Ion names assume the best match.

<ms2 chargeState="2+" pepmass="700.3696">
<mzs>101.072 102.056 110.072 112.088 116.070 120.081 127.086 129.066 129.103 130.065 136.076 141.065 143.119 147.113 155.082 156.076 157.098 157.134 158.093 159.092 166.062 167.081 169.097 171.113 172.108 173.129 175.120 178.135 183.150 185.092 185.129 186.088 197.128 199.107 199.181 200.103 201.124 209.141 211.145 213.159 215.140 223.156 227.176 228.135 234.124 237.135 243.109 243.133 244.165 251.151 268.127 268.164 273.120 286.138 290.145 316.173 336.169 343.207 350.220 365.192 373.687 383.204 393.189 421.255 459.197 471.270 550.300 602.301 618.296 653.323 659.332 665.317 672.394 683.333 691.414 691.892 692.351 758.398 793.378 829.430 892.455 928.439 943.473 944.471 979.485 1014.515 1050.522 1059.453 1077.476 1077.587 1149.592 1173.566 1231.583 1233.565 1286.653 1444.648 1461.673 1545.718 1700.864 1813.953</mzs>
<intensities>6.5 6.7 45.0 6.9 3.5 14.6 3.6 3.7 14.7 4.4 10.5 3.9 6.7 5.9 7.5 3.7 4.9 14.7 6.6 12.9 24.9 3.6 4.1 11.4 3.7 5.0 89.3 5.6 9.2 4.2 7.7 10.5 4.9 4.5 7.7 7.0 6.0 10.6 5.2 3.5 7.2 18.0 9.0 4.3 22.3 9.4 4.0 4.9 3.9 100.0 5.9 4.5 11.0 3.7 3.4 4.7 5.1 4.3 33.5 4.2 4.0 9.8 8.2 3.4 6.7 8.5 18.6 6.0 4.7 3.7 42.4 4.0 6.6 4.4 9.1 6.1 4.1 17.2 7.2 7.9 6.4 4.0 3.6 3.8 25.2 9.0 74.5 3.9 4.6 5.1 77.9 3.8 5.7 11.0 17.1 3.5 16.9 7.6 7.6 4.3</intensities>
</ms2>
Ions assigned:
* 175.12 = y1
* 290.15 = y2
* 550.30 = y4
* 793.38 = y6
* 892.46 = y7
* 979.49 = y8
* 1050.52 = y9
* 1149.59 = y10
* 1286.65 = y11
* 251.15 = b2
* 350.22 = b3
* 421.26 = b4
* 158.09 = y1-17
* 273.12 = y2-17
* 223.16 = a2
* 143.12 = internal VA-28
* 171.11 = internal VA
* 209.14 = internal HV-28
* 228.14 = internal VQ
* 237.14 = internal HV
* 101.07 = Imm-Q
* 110.07 = Imm-H
* 112.09 = Imm-R-17
* 120.08 = Imm-F
Candidates:
1. LHVASVQDFIDR (near certain, 99%)
Modifications: none
Chemical formula: C62H98N18O19
Monoisotopic mass: 1398.7256 Da
Mass error: -0.7 ppm
Bond coverage: 9 of 11
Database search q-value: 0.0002
Organism: Streptomyces rimosus

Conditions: The sample was sourced from Streptomyces rimosus subsp. rimosus. The sample: material: cells. The sample was digested using trypsin. These spectra were measured on Q Exactive HF. Fragments with a clear isotope pattern were recalculated as singly charged ions.